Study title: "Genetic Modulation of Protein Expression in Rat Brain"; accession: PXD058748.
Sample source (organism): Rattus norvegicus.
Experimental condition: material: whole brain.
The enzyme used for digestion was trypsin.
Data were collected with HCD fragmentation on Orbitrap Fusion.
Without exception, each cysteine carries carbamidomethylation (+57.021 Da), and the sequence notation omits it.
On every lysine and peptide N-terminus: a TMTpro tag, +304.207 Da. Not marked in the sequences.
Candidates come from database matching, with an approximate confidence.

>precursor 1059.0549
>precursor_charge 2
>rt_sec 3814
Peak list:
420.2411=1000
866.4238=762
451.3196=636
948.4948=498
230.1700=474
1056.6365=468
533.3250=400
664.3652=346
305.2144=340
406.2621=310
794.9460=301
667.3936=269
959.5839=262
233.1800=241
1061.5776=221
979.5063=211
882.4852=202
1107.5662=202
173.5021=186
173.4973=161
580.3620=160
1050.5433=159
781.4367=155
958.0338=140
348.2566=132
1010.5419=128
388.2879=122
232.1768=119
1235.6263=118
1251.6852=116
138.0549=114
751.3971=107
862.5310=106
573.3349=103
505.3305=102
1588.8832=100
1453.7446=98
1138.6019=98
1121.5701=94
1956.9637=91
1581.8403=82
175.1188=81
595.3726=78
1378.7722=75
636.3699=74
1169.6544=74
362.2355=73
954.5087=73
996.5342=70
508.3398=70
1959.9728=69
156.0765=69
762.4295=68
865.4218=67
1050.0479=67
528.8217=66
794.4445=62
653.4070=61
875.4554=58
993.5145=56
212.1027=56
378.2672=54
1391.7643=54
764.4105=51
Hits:
1. DIMSDLQQTNSEK 0.99
PTMs: only the fixed ones
Error: -0.7 ppm
Share of listed intensity explained: 52%
Taxon: Rattus norvegicus
Observed mass: 2116.095 Da
Stretches of unproven order: none
Ion assignments:
cleaved tag	305.2144
b1	420.2411
y1	451.3196
a2	505.3305
b2	533.3250
y2	580.3620
a3	636.3699
b3	664.3652
y3	667.3936
b4	751.3971
y4-17	764.4105
y4	781.4367
b5	866.4238
y5	882.4852
b6	979.5063
y6-17	993.5145
y6	1010.5419
precursor-18^2	1050.0479
precursor-17^2	1050.5433
b7	1107.5662
y7-17	1121.5701
y7	1138.6019
b8	1235.6263
y8	1251.6852
y10	1453.7446